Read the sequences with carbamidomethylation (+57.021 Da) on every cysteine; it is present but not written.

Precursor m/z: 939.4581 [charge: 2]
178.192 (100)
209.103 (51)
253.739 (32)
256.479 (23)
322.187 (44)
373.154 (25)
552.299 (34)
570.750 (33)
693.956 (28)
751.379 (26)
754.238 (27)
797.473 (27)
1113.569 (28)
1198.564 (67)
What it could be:
1) AHLMVQPLGFHAPDCGK, probability 90%
Elemental formula: C83H128N24O22S2
Calculated monoisotopic mass: 1876.9076 Da
Intensity explained: 36%
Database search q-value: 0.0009
Protein: S-methylmethionine--homocysteine S-methyltransferase BHMT2 (BHMT2, Q9H2M3)
Location: 233-249
Order not shown by the fragments: A1-H2, M4-V5, P7-K17
Annotation:
- y11, 1198.564
- b2, 209.103
- b3, 322.187
- b5, 552.299

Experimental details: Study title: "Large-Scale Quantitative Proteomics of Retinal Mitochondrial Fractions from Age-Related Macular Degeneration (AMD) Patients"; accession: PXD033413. Sampled organism(s): Homo sapiens. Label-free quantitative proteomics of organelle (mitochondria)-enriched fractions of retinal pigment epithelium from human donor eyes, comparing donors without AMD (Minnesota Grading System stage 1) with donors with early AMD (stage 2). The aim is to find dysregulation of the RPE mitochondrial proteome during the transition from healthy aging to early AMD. Sample details: material: retinal pigment epithelium, organelle-enriched fraction; clinical group: early AMD (Minnesota Grading System stage 2). Digestion was done with trypsin. Instrument of acquisition: Orbitrap Fusion Lumos.